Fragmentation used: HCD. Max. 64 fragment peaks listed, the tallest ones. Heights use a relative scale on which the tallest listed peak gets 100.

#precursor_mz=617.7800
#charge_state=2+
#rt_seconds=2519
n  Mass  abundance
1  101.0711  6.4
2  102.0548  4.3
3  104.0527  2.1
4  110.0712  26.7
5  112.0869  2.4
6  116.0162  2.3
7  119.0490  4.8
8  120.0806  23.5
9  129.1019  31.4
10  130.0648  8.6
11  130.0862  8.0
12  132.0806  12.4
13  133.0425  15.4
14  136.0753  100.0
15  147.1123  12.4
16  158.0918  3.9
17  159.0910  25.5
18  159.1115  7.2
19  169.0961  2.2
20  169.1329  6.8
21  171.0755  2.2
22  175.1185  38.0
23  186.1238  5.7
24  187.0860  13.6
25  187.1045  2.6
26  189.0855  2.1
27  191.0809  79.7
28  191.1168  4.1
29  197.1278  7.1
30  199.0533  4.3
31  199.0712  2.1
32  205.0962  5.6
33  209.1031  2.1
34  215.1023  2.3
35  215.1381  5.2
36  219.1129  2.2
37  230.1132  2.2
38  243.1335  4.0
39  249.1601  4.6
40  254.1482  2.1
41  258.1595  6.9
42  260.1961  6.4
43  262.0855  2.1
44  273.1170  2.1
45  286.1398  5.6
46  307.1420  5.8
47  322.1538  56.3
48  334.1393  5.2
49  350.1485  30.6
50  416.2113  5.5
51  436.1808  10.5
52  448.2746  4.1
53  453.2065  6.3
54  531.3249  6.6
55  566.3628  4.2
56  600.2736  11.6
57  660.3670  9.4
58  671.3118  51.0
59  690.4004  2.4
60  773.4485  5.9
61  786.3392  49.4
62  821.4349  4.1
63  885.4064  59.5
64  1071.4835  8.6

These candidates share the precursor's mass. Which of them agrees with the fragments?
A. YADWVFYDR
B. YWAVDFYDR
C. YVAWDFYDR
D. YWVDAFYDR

Answer: D, YWVDAFYDR. Matching the b and y ions to the spectrum gives 4 for A, 6 for B, 4 for C and 8 for D.

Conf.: 99%
Peak assignments:
- 112.09: imm. R-NH3
- 120.08: imm. F
- 136.08: imm. Y
- 158.09: y1-NH3+
- 159.09: imm. W
- 175.12: y1+
- 191.12: int AF-CO
- 215.10: int VD
- 219.11: int AF
- 273.12: y2-NH3+
- 286.14: int VDA
- 322.15: a2+
- 334.14: int DAF
- 350.15: b2+
- 436.18: y3-NH3+
- 453.21: y3+
- 600.27: y4+
- 671.31: y5+
- 786.34: y6+
- 885.41: y7+
- 1071.48: y8+